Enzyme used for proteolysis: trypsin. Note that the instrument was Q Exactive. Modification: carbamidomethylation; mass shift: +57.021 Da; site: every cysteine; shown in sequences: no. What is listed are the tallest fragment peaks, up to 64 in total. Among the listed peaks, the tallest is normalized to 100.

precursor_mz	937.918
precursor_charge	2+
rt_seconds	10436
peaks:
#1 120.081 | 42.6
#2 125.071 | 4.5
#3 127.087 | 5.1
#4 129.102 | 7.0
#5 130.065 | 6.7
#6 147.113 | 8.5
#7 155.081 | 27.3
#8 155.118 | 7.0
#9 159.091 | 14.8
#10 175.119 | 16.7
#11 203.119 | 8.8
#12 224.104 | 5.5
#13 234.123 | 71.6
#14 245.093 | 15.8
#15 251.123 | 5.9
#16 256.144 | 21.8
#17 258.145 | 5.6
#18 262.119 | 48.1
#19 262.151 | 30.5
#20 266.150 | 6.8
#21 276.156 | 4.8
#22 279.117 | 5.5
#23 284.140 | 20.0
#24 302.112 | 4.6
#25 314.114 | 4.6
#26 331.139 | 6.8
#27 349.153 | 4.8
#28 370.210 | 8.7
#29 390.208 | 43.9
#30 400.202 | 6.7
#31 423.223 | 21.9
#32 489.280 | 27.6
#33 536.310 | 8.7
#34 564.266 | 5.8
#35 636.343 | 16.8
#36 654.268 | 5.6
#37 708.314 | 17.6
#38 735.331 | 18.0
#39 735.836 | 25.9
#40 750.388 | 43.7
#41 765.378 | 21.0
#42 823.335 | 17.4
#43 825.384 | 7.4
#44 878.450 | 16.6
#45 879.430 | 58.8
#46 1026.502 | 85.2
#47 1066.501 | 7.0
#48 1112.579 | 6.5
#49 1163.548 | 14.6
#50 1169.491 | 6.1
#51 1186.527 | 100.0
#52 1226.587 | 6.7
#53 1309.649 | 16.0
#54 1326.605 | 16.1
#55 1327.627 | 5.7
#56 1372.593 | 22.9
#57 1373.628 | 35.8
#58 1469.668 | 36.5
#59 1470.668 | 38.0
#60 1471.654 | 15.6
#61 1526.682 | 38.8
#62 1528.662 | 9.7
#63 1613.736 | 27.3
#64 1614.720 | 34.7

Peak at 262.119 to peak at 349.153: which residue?
The interval measures 87.034 and matches serine (S), residue mass 87.032.

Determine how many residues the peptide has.
Length: 15 residues.

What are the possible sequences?
NFSGPWCFENFVQSR
ID confidence: 99%

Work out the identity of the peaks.
mz,ion
1186.527,y9
1026.502,y8
234.123,a2
879.430,y7
262.119,b2
390.208,y3
750.388,y6
120.081,imm F
1526.682,y12
1470.668,y11 isotope
1469.668,y11
262.151,y2
489.280,y4
155.081,internal-GP
1613.736,y13
735.836,y11++ isotope
1372.593,y10
256.144,internal-PW-CO
284.140,internal-PW
735.331,y11++
636.343,y5
175.119,y1
245.093,b2-NH3
159.091,imm W
331.139,b3-H2O
1169.491,y9-NH3
127.087,internal-GP-CO
349.153,b3

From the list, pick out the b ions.
b2 and b3.